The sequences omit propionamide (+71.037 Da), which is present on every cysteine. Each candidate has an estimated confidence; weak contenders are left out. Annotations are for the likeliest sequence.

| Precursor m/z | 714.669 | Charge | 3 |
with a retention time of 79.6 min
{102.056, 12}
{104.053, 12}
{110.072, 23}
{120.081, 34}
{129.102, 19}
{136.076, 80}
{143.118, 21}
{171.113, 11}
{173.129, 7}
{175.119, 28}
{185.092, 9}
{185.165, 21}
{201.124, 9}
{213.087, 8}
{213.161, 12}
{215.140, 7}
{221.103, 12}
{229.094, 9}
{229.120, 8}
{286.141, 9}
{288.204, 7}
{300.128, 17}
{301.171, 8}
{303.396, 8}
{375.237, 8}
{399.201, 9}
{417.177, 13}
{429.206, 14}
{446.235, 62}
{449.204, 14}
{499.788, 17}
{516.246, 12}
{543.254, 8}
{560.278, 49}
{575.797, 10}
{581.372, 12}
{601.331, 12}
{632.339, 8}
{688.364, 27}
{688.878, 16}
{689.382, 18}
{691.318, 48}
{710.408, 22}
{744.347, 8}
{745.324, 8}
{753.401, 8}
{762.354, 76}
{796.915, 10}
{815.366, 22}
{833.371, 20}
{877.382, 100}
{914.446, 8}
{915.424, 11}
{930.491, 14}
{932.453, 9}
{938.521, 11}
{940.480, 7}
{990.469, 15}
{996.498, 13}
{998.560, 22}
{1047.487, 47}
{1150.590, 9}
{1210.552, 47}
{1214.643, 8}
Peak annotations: [(175.119, "y_1 +R"), (446.235, "y_4 +PSS"), (560.278, "y_5 +N"), (691.318, "y_6 +M"), (877.382, "y_8 +DA"), (990.469, "y_9 +I"), (1047.487, "y_10 +G"), (1210.552, "y_11 +Y"), (833.371, "b_8"), (932.453, "b_9 +V"), (429.206, "y_4-NH3"), (543.254, "y_5-NH3"), (744.347, "y_7-H2O"), (213.087, "b_2-H2O"), (417.177, "b_4-H2O"), (516.246, "b_5-H2O"), (815.366, "b_8-H2O"), (915.424, "b_9-NH3"), (102.056, "a_1"), (143.118, "internal-AV-CO"), (171.113, "internal-AV"), (185.092, "internal-PS"), (201.124, "internal-ID-CO"), (229.094, "internal-NN"), (229.120, "internal-ID"), (286.141, "internal-GID"), (300.128, "internal-NNA"), (399.201, "internal-VNNA"), (449.204, "internal-YGID"), (104.053, "M immonium"), (120.081, "F immonium"), (136.076, "Y immonium")]
Peptide: ETFGVNNAVYGIDAMNPSSR, high
Theoretical neutral mass: 2140.9848 Da
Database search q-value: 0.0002
Residues whose order the peaks leave open: E1-A8, D13-A14, P17-S19

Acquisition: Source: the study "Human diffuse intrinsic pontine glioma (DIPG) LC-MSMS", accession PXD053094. Species sampled: Homo sapiens. The proteins underwent trypsin digestion. Note that the data were acquired on Q Exactive HF with HCD fragmentation.